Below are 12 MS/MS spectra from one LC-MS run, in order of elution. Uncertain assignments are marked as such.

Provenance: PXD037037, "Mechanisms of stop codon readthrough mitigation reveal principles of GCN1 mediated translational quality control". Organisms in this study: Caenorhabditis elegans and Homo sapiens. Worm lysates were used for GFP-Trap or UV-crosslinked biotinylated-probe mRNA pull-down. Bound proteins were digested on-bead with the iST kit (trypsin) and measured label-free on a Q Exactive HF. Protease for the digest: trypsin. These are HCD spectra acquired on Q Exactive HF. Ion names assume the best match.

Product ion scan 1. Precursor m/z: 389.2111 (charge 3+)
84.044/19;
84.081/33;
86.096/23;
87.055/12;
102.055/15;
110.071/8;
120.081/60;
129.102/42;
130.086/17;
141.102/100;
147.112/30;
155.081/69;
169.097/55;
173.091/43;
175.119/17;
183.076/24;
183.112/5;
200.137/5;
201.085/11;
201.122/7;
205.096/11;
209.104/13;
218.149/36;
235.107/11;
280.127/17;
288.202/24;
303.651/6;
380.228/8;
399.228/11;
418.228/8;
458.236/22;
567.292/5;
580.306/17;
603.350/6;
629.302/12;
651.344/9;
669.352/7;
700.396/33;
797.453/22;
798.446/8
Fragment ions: 147.112 -> y(1), 218.149 -> y(2), 418.228 -> y(4), 603.350 -> y(5), 700.396 -> y(6), 797.453 -> y(7), 399.228 -> y(7)++, 201.085 -> b(2), 129.102 -> y(1)-H2O, 130.086 -> y(1)-NH3, 200.137 -> y(2)-H2O, 201.122 -> y(2)-NH3, 183.076 -> b(2)-H2O, 280.127 -> b(3)-H2O, 102.055 -> a(1), 173.091 -> a(2), 380.228 -> int PPK[+57.0215], 580.306 -> int PPK[+57.0215]AE, 651.344 -> int PPK[+57.0215]AEA, 84.044 -> imm. E-H2O, 84.081 -> imm. K-NH3
Candidate peptides:
  EAPAPPK[+57.0215]AEAK, 0.75

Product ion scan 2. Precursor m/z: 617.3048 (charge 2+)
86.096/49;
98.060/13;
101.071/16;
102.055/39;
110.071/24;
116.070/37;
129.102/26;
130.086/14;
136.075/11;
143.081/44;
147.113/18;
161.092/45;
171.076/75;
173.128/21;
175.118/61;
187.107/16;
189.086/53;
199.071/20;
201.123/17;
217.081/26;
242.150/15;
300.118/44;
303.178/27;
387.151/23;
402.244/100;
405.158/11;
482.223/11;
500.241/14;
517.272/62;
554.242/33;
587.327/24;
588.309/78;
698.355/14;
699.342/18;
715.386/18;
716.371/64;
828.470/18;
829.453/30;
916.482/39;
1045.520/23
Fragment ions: 175.118 -> y(1), 303.178 -> y(2), 402.244 -> y(3), 517.272 -> y(4), 588.309 -> y(5), 716.371 -> y(6), 829.453 -> y(7), 916.482 -> y(8), 1045.520 -> y(9), 189.086 -> b(2), 405.158 -> b(4), 171.076 -> b(2)-H2O, 300.118 -> b(3)-H2O, 387.151 -> b(4)-H2O, 500.241 -> b(5)-H2O, 161.092 -> a(2), 173.128 -> int SL-CO, 199.071 -> int ES-H2O, 201.123 -> int SL, 217.081 -> int ES, 242.150 -> int LQ, 86.096 -> imm. L/I, 101.071 -> imm. Q, 102.055 -> imm. E
Candidate peptides:
  STESLQAN[+0.9840]VQR, 0.98

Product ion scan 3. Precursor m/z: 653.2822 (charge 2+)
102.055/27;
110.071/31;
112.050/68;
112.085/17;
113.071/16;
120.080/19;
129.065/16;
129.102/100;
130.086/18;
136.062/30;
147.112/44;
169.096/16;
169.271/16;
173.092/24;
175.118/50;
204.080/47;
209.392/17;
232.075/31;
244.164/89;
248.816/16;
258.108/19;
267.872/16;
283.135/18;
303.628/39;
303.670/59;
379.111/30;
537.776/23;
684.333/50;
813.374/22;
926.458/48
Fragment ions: 175.118 -> y(1), 684.333 -> y(6), 813.374 -> y(7), 926.458 -> y(8), 232.075 -> b(2), 379.111 -> b(3), 204.080 -> a(2), 102.055 -> imm. E
Candidate peptides:
  C[+57.0215]AM[+15.9949]LEYTTGSR at M+1, 0.99

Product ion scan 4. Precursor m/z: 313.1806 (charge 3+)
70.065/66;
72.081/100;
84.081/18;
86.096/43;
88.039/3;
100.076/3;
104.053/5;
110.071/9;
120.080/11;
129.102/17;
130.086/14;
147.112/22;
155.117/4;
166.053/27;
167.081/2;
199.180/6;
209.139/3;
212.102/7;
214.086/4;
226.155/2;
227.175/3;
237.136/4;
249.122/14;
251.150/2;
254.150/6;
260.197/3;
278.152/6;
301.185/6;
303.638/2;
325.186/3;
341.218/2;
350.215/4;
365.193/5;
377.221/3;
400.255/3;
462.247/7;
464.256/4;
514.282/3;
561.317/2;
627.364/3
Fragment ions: 147.112 -> y(1), 278.152 -> y(2), 377.221 -> y(3), 514.282 -> y(4), 627.364 -> y(5), 561.317 -> b(5), 129.102 -> y(1)-H2O, 130.086 -> y(1)-NH3, 209.139 -> int HV-CO, 212.102 -> int PN, 237.136 -> int HV, 251.150 -> int LH, 325.186 -> int PNL, 365.193 -> int NLH, 462.247 -> int PNLH, 70.065 -> imm. P, 72.081 -> imm. V, 84.081 -> imm. K-NH3, 86.096 -> imm. L/I, 104.053 -> imm. M, 110.071 -> imm. H
Candidate peptides:
  VPNLHVMK, 0.85

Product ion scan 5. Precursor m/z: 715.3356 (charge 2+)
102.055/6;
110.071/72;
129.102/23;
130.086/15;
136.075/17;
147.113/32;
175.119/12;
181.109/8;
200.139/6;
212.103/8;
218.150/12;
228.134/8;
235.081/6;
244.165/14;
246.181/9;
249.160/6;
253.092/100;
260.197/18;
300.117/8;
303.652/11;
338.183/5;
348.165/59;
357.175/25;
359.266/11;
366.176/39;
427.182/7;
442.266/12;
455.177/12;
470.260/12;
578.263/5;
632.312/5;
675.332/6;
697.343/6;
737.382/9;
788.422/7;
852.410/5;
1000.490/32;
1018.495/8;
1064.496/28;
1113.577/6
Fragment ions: 147.113 -> y(1), 218.150 -> y(2), 852.410 -> y(8), 1064.496 -> y(10), 253.092 -> b(2), 366.176 -> b(3), 578.263 -> b(5), 129.102 -> y(1)-H2O, 130.086 -> y(1)-NH3, 200.139 -> y(2)-H2O, 675.332 -> y(7)-CH4SO, 1000.490 -> y(10)-CH4SO, 1113.577 -> y(11)-CH4SO, 235.081 -> b(2)-H2O, 348.165 -> b(3)-H2O, 338.183 -> a(3), 102.055 -> imm. E, 110.071 -> imm. H
Candidate peptides:
  HDIPDLGTM[+15.9949]SEAK, 0.85

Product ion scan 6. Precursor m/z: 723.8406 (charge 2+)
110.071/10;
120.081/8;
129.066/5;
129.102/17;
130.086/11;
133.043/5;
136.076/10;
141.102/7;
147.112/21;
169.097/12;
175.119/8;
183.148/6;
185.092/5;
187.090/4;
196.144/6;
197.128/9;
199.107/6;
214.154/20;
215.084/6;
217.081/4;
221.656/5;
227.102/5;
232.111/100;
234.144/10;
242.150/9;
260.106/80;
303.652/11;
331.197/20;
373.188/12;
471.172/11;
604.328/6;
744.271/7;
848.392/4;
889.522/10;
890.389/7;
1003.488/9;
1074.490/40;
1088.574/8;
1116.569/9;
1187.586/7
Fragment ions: 147.112 -> y(1), 604.328 -> y(6), 848.392 -> y(8), 1074.490 -> y(10), 1187.586 -> y(11), 260.106 -> b(2), 373.188 -> b(3), 129.102 -> y(1)-H2O, 130.086 -> y(1)-NH3, 133.043 -> a(1), 232.111 -> a(2), 199.107 -> int PE-CO, 227.102 -> int PE, 471.172 -> int PEED
Candidate peptides:
  C[+57.0215]VLPEEDSGELAK, 0.90

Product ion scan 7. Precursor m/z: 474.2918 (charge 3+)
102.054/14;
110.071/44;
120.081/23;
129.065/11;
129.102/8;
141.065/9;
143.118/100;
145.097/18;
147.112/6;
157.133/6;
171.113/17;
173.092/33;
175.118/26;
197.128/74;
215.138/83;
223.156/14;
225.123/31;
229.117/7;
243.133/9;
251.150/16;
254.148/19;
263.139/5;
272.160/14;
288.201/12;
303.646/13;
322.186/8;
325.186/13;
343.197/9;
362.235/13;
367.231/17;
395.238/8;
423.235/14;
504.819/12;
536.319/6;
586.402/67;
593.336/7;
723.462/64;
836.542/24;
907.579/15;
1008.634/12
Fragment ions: 175.118 -> y(1), 288.201 -> y(2), 586.402 -> y(4), 723.462 -> y(5), 362.235 -> y(5)++, 836.542 -> y(6), 907.579 -> y(7), 1008.634 -> y(8), 504.819 -> y(8)++, 243.133 -> b(2), 225.123 -> b(2)-H2O, 102.054 -> a(1), 215.138 -> a(2), 272.160 -> a(3), 143.118 -> int LG-CO, 145.097 -> int TA-CO, 171.113 -> int LG, 173.092 -> int TA, 223.156 -> int LH-CO, 251.150 -> int LH, 322.186 -> int ALH, 343.197 -> int GITA, 423.235 -> int TALH, 110.071 -> imm. H
Candidate peptides:
  ELGITALHIK[+57.0215]LR, 0.75

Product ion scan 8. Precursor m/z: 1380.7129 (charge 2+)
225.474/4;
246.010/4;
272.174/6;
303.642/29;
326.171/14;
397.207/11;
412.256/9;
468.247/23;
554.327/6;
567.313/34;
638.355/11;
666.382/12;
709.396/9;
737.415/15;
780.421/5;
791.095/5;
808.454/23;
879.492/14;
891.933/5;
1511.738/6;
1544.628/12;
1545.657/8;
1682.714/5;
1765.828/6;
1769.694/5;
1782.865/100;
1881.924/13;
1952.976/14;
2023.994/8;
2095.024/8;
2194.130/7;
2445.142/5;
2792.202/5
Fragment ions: 272.174 -> y(2), 1511.738 -> y(19), 1782.865 -> y(22), 891.933 -> y(22)++, 1881.924 -> y(23), 1952.976 -> y(24), 2023.994 -> y(25), 2095.024 -> y(26), 2194.130 -> y(27), 326.171 -> b(3), 397.207 -> b(4), 468.247 -> b(5), 567.313 -> b(6), 666.382 -> b(7), 737.415 -> b(8), 808.454 -> b(9), 879.492 -> b(10), 1765.828 -> y(22)-NH3
Candidate peptides:
  PVEAAVVAAAVPSSGSGVGGGGTAGPGTGGLPR, 0.90

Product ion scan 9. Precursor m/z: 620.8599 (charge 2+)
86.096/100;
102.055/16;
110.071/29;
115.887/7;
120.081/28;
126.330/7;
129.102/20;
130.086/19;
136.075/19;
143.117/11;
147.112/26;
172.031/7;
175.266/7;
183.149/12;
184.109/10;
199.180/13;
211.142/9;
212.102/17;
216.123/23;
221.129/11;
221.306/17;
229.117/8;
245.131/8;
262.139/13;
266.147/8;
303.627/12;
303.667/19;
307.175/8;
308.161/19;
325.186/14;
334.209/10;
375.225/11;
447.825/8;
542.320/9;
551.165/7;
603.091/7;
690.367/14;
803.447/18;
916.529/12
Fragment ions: 147.112 -> y(1), 262.139 -> y(2), 375.225 -> y(3), 690.367 -> y(6), 803.447 -> y(7), 916.529 -> y(8), 212.102 -> b(2), 325.186 -> b(3), 129.102 -> y(1)-H2O, 130.086 -> y(1)-NH3, 307.175 -> b(3)-H2O, 308.161 -> b(3)-NH3, 184.109 -> a(2), 183.149 -> int PL-CO, 211.142 -> int PL, 229.117 -> int IN[+0.9840], 86.096 -> imm. L/I
Candidate peptides:
  NPLIIN[+0.9840]SIIDK, 0.95

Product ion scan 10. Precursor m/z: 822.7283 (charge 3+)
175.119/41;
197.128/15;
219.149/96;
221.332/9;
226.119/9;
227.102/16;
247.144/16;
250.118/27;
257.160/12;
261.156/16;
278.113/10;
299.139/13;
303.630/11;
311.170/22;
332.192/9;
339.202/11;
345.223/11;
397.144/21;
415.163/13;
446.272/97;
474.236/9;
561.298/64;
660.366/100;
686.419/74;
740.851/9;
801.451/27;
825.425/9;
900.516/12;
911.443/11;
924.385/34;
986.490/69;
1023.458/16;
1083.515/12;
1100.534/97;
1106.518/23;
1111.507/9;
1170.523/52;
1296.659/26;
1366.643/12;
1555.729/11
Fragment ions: 175.119 -> y(1), 345.223 -> y(3), 446.272 -> y(4), 561.298 -> y(5), 660.366 -> y(6), 986.490 -> y(8), 1100.534 -> y(9), 1296.659 -> y(11), 1555.729 -> y(14), 247.144 -> b(2), 911.443 -> b(8), 1170.523 -> b(11), 1366.643 -> b(13), 740.851 -> b(14)++, 257.160 -> y(2)-NH3, 1083.515 -> y(9)-NH3, 1106.518 -> b(11)-CH4SO, 219.149 -> a(2), 197.128 -> int PV, 250.118 -> int NY-CO, 278.113 -> int NY, 311.170 -> int PVN, 397.144 -> int HSGD, 415.163 -> int D[-18.0106]GLM[+15.9949], 474.236 -> int PVNY
Candidate peptides:
  FVD[-18.0106]GLM[+15.9949]IHSGDPVNYYVDTAVR, 0.35

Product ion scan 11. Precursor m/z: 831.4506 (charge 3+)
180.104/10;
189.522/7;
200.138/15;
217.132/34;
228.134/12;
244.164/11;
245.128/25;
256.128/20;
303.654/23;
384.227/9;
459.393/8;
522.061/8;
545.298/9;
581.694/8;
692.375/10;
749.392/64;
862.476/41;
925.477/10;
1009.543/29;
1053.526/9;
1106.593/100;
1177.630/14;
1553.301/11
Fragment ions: 749.392 -> y(7), 862.476 -> y(8), 1009.543 -> y(9), 1106.593 -> y(10), 1177.630 -> y(22)++
Candidate peptides:
  HDALKTYASLATLPFLSTVVTDK at M+1, 0.60

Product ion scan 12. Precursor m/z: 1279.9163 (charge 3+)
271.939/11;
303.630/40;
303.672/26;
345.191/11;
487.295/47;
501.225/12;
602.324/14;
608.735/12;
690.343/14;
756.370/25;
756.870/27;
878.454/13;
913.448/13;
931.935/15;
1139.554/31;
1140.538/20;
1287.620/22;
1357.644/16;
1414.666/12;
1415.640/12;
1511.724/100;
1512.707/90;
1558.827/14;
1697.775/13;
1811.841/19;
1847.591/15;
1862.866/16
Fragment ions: 487.295 -> y(5), 602.324 -> y(6), 1139.554 -> y(10), 1357.644 -> y(12), 1414.666 -> y(13), 1511.724 -> y(14), 756.370 -> y(14)++, 1811.841 -> y(17), 1862.866 -> y(34)++, 690.343 -> b(6), 1697.775 -> b(15), 756.870 -> y(14)++ 13C
Candidate peptides:
  IYEGQVEVTGDEYN[+0.9840]VESIDGQPGAFTC[+57.0215]YLDAGLAR, 0.35